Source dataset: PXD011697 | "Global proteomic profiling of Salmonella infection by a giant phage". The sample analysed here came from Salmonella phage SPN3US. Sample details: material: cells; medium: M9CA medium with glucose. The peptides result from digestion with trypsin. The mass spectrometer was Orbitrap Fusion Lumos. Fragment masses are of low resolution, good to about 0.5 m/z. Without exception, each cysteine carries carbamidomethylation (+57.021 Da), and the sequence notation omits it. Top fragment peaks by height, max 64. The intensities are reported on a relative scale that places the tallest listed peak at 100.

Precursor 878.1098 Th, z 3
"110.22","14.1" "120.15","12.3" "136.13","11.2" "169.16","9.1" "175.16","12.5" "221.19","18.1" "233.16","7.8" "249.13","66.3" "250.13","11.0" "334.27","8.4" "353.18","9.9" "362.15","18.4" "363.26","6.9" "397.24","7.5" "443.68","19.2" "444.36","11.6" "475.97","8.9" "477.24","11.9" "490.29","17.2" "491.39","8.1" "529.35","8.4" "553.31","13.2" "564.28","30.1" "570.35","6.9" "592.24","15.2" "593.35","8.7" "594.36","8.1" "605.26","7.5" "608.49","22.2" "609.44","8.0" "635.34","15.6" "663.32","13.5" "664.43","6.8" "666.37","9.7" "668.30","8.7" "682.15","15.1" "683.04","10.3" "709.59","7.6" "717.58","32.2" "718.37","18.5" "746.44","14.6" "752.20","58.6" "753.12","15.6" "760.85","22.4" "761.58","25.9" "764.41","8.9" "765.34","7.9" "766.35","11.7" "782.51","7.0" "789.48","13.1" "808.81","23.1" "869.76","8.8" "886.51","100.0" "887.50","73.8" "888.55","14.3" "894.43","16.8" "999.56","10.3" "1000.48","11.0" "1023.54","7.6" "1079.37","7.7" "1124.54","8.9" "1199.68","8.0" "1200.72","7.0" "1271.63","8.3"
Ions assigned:
175.16: y1 +R
490.29: y4 +LTT
605.26: y5 +D
718.37: y6 +L
789.48: y7 +A
886.51: y8 +P
999.56: y9 +L
1199.68: y11 +SL
709.59: y13^2 +FA
249.13: b2 +[Gln->pyro-Glu]-QH
362.15: b3 +I
477.24: b4 +D
592.24: b5 +D
663.32: b6 +A
764.41: b7 +T
475.97: b8^2 +W
608.49: b10^2 +QH
682.15: b11^2 +F
717.58: b12^2 +A
760.85: b13^2 +S
221.19: a2
334.27: a3
564.28: a5
110.22: immonium H
120.15: immonium F
664.43: b6+i
1200.72: y11+i
Candidate sequences:
* [Gln->pyro-Glu]-QHIDDATWQHFASLLPALDLTTR	almost certain, 99%
Mods: cyclisation to pyroglutamate on the N-terminus
Calculated monoisotopic mass: 2631.3082 Da
Error: -0.2 ppm
Explained intensity: 50%
Bonds covered: 18 of 22
Residues the ladder does not order: Q1-H2, Q9-H10, L20-T22